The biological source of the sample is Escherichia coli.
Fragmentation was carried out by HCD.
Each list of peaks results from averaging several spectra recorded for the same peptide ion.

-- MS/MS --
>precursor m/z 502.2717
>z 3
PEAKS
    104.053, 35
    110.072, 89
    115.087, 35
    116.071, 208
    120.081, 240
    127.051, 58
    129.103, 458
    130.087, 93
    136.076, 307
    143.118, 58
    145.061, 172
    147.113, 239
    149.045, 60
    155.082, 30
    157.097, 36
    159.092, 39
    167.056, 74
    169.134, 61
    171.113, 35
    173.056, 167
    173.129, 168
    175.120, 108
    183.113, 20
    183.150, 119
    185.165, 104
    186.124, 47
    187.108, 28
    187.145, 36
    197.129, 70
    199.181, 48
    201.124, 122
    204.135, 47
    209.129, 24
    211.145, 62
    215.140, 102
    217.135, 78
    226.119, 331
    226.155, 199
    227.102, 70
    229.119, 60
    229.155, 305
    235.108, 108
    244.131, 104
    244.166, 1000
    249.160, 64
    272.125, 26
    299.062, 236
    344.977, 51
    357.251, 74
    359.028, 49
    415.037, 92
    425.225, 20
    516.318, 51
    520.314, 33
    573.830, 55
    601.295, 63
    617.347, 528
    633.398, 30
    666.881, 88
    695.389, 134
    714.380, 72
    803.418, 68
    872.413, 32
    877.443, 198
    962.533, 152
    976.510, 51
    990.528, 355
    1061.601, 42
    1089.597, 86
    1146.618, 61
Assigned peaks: y1-H2O (129.10) | y1-NH3 (130.09) | immonium Y (136.08) | a2 (145.06) | y1 (147.11) | b2 (173.06) | y2-H2O (226.16) | a3 (244.13) | y2 (244.17) | b3 (272.13) | y3 (357.25) | y8++ (516.32) | y4 (520.31) | y9++ (573.83) | y10++ (617.35) | y5 (633.40) | y11++ (666.88) | y12++ (695.39) | b8 (872.41)
Best match: N[Deamidated]GVSDRLELYLPK
How sure: high, 99%
Alternative assignments: nothing close
Modifications: deamidation on N1; Calculated mass: 1503.7933 Da; Order not shown by the fragments: R6-E8